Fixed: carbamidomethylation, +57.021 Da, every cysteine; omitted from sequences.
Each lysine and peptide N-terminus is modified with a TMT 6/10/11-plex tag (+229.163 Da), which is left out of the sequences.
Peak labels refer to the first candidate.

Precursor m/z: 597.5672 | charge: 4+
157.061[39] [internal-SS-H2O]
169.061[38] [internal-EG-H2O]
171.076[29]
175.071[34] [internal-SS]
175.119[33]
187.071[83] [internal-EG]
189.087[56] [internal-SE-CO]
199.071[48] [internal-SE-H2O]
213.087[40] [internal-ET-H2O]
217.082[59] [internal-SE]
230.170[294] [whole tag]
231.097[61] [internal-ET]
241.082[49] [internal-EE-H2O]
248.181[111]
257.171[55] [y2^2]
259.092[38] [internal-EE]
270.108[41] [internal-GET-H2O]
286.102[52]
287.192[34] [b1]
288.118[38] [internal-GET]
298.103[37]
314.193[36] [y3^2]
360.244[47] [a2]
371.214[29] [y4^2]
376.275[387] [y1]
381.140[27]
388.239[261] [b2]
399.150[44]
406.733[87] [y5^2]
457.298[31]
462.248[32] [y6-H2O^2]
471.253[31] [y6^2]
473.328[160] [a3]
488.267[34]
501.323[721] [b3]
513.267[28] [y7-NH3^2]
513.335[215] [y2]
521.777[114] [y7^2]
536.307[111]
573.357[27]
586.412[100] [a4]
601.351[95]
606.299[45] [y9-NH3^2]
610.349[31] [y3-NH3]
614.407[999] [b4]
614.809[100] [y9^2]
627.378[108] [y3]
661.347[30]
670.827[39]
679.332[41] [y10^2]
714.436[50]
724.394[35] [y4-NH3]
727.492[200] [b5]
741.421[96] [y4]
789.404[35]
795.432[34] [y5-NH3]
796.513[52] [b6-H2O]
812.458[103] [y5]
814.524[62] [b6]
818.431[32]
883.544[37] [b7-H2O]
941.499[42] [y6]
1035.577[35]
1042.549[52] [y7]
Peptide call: GTILISSEEGETEANNHK (secure)
Error: +0.6 ppm; Share of listed intensity explained: 86%; Bonds covered: 15 of 17; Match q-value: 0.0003; Taxon: Homo sapiens; Precursor neutral mass: 2386.240 Da; Order taken from the database: S7-E8, G10-E11

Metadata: Biological source: Homo sapiens. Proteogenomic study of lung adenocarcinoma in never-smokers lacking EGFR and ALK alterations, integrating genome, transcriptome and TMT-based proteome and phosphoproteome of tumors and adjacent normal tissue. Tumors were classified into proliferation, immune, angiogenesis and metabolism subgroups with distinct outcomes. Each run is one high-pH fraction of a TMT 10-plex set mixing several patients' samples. The sample: material: lung tissue; clinical group: never-smoker lung adenocarcinoma without EGFR or ALK alteration; extract: tryptic peptides, high-pH reversed-phase fraction, global proteome; fraction: 6. The proteins were cleaved with trypsin. Peptides were fragmented with HCD and the spectra were recorded on Q Exactive.